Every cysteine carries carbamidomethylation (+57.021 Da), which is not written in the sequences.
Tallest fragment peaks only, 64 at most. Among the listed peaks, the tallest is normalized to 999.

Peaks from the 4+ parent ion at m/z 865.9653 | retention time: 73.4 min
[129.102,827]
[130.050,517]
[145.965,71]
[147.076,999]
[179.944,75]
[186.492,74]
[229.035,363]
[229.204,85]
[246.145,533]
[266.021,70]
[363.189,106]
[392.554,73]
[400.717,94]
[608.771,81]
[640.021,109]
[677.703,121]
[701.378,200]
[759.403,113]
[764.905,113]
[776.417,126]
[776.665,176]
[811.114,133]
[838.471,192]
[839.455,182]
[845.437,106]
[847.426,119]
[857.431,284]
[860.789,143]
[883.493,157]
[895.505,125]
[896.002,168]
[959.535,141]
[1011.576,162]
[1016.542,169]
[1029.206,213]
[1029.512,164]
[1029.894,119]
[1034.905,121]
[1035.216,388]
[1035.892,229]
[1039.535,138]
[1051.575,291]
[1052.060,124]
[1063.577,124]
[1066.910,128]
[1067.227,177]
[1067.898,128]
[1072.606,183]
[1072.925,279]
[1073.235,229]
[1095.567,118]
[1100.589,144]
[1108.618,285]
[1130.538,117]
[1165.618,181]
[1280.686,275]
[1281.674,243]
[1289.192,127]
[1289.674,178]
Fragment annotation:
- y1 +Q, 147.076
- y2 +V, 246.145
- y23^2, 1289.674
- b8, 883.493
- b9 +K, 1011.576
- b15^2, 838.471
- b18^3 +IQN, 677.703
- b19^2 +A, 1051.575
- b19^3, 701.378
- b21^2 +ID, 1165.618
- b22^3 +T, 811.114
- b23^2 +E, 1280.686
- y1-NH3, 130.050
Top hit: KLAQLEEAKQASIQHIQNAIDTEKSQQALVQ, 90%
PTMs: none
Elemental formula: C148H250N44O51
Share of listed intensity explained: 34%
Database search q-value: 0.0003
Species: Homo sapiens
Measured neutral mass: 3459.832 Da

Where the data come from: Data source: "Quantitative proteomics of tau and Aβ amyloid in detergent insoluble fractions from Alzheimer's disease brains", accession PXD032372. The sample comes from Homo sapiens. Protease used: Lys-N. Instrument used: Orbitrap Eclipse. Fragmentation used: HCD.